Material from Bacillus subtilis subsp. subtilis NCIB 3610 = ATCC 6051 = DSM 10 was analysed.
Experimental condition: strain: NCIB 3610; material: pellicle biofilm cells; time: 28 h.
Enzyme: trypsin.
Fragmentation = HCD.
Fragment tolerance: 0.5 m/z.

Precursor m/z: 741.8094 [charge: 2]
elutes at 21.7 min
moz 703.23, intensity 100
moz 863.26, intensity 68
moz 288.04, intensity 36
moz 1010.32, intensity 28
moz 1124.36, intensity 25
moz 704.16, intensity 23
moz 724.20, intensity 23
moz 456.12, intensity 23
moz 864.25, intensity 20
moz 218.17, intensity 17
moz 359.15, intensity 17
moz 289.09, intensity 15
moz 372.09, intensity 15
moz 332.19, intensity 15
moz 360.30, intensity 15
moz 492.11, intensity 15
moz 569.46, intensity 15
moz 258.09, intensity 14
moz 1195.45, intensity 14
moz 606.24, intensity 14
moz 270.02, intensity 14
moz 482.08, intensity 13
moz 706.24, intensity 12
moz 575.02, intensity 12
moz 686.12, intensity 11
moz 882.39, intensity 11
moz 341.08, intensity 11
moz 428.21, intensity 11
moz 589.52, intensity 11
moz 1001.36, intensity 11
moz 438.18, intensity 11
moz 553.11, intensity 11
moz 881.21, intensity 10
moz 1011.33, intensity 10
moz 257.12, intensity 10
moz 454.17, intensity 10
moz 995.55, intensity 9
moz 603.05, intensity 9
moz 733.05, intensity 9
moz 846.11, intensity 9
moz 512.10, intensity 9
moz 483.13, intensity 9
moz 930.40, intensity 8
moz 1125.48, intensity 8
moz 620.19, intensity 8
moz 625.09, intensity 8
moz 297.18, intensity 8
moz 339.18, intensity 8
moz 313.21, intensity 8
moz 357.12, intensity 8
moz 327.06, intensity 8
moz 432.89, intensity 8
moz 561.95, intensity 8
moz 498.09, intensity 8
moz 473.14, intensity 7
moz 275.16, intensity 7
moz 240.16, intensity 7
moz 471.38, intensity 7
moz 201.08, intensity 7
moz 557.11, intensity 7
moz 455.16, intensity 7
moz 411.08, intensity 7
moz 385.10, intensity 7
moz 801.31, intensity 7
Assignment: TGEANFC[Carbamidomethyl]PNC[Carbamidomethyl]GQK, 99%
Monoisotopic mass: 1481.6027 Da
Error: +1.0 ppm
Share of listed intensity explained: 54%
Cleavages seen: 9 of 12
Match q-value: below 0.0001
Source protein: Uncharacterized protein YdjI (ydjI, O34789)
Position in protein: 309-321
Residues the ladder does not order: T1-E3, Q12-K13
Fragment matches: y2 at 275.16; y3 at 332.19; y4 at 492.11; y5 at 606.24; y6 at 703.23; y7 at 863.26; y8 at 1010.32; y9 at 1124.36; y10 at 1195.45; b3 at 288.04; b4 at 359.15; b5 at 473.14; b6 at 620.19; y2-H2O at 257.12; y2-NH3 at 258.09; b3-H2O at 270.02; b4-H2O at 341.08; b5-NH3 at 456.12; y6+i at 704.16; y7+i at 864.25; y8+i at 1011.33; y9+i at 1125.48